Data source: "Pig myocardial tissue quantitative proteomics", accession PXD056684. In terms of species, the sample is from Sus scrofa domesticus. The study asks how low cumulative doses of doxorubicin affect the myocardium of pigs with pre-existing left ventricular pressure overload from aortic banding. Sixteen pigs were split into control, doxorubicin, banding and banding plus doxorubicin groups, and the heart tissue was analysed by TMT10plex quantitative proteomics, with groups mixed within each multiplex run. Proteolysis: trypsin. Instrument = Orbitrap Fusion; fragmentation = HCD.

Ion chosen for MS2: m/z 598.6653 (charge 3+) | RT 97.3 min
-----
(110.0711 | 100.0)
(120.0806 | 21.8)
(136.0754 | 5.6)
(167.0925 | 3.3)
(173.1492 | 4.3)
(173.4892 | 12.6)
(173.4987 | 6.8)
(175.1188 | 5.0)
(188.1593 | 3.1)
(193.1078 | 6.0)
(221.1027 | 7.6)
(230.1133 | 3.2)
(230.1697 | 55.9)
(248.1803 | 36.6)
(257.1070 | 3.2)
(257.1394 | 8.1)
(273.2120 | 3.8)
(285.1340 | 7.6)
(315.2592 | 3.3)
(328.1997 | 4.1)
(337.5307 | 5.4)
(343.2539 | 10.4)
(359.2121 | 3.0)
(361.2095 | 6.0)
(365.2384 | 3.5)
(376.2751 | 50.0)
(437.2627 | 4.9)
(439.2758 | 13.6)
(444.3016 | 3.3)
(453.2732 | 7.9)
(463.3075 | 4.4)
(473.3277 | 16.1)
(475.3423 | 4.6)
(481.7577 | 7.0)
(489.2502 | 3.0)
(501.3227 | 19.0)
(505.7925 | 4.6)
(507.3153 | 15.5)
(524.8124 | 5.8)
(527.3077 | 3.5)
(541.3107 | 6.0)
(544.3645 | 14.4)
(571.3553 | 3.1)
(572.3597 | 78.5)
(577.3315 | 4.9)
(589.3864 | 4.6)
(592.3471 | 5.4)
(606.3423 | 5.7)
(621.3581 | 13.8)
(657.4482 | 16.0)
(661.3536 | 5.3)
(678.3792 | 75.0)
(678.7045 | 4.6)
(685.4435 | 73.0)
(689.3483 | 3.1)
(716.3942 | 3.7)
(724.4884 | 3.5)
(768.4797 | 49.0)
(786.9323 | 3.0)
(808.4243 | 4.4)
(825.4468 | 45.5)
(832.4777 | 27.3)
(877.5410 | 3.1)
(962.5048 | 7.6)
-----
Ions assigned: 376.28 y1; 507.32 y2; 621.36 y3; 678.38 y4; 825.45 y5; 962.50 y6; 481.76 y6++; 343.25 b1; 444.30 b2; 501.32 b3; 572.36 b4; 685.44 b5; 832.48 b6; 661.35 y4-NH3; 808.42 y5-NH3; 768.48 b6-CH4SO; 315.26 a1; 473.33 a3; 544.36 a4; 657.45 a5; 577.33 precursor-CH4SO+++; 230.11 internal TGA; 257.14 internal HF-CO; 285.13 internal HF; 110.07 Imm-H; 120.08 Imm-F; 230.17 tag ion
Potential peptides:
#1 (tmt)-LTGAIM(ox)HFGNMK(tmt) | 99%
Modified residues: a TMT 6/10/11-plex tag on the N-terminus, oxidation on M6 and a TMT 6/10/11-plex tag on K12 | Formula: C74[13C]8H134N18[15N]2O20S2 | Calculated mass: 1792.9734 Da | Mass error: +0.4 ppm | Backbone bonds with an ion: 11 of 11 | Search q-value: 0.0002